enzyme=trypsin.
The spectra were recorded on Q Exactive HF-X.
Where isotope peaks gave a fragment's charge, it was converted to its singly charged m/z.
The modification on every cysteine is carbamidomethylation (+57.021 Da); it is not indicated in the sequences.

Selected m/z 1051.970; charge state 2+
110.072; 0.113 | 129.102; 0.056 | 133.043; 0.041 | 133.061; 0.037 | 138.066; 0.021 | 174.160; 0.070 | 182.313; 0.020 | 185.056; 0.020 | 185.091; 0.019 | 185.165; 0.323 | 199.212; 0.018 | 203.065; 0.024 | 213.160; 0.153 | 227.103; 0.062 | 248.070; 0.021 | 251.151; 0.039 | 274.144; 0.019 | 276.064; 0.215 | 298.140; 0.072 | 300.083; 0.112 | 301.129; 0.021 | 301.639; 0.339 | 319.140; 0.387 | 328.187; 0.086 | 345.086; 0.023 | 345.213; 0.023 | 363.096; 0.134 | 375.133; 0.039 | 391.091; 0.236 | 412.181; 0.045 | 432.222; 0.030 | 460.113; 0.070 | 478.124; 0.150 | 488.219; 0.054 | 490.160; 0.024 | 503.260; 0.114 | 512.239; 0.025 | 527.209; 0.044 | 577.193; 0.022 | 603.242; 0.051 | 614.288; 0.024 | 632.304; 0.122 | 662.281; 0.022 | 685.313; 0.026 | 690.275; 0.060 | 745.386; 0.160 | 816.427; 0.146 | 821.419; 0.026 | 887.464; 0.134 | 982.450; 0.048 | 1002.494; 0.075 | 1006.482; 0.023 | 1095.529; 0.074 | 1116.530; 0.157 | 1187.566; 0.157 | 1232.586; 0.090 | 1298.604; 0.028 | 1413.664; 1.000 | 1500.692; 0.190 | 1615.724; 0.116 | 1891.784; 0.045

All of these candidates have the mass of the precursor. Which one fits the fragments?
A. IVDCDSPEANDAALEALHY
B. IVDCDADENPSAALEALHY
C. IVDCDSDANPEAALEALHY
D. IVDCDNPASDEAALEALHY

Option A: IVDCDSPEANDAALEALHY. Count of matched b and y ions: 18 for A, 13 for B, 15 for C and 13 for D.

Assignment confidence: 99%
Annotated peaks:
110.07	immonium H
133.04	immonium C(cam)
185.06	internal DS-H2O
185.09	internal SP
185.17	a(2)
203.07	internal DS
213.16	b(2)
227.10	internal PE
248.07	internal DC-CO
251.15	internal LH
276.06	internal DC
298.14	internal PEA
301.13	y(2)-H2O
319.14	y(2)
328.19	b(3)
345.09	internal CDS-H2O
363.10	internal CDS
375.13	internal VDC
391.09	internal DCD
412.18	internal PEAN
432.22	y(3)
478.12	internal DCDS
488.22	b(4)
490.16	internal VDCD
503.26	y(4)
527.21	internal PEAND
603.24	b(5)
614.29	y(5)-H2O
632.30	y(5)
662.28	a(6)
690.28	b(6)
745.39	y(6)
816.43	y(7)
887.46	y(8)
1002.49	y(9)
1116.53	y(10)
1187.57	y(11)
1298.60	y(12)-H2O
1413.66	y(13)
1500.69	y(14)
1615.72	y(15)